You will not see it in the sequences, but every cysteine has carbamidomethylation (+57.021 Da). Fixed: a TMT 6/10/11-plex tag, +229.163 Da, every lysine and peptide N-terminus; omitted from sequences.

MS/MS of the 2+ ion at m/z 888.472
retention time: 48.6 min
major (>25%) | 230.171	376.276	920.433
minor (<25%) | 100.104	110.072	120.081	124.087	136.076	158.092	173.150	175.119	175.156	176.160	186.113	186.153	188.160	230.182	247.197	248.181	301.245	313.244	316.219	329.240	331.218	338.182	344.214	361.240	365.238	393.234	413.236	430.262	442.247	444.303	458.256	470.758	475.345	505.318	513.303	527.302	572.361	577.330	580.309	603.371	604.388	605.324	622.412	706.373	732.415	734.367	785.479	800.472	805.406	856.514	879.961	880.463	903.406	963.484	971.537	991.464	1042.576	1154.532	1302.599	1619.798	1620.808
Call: NNFEADAYFVK
Assignment confidence: near certain, 99%
Calculated mass: 1774.9296 Da | Intensity explained: 69% | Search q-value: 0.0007 | Organism: Mus musculus | Measured neutral mass: 1774.929 Da
Peaks accounted for: 120.08 [imm(F)] | 136.08 [imm(Y)] | 230.17 [whole tag] | 316.22 [a1] | 344.21 [b1] | 376.28 [y1] | 430.26 [a2] | 458.26 [b2] | 475.35 [y2] | 577.33 [a3] | 605.32 [b3] | 622.41 [y3] | 706.37 [a4] | 734.37 [b4] | 785.48 [y4] | 805.41 [b5] | 856.51 [y5] | 879.96 [precursor-17(2+)] | 880.46 [precursor-17(2+) isotope] | 903.41 [b6-17] | 920.43 [b6] | 971.54 [y6] | 991.46 [b7] | 1042.58 [y7] | 1154.53 [b8]

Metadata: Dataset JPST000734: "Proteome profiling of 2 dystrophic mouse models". The sample under study is from Mus musculus. Conditions of this sample: strain: C57BL/6 background; material: tibialis anterior muscle; health: mixed: healthy and Duchenne muscular dystrophy models; multiplexed genotypes: wild type, mdx, mdx52 (3 mice each); fraction: IEF fraction 42. Proteins were digested with trypsin. The measurements used Q Exactive as the mass spectrometer and HCD for fragmentation.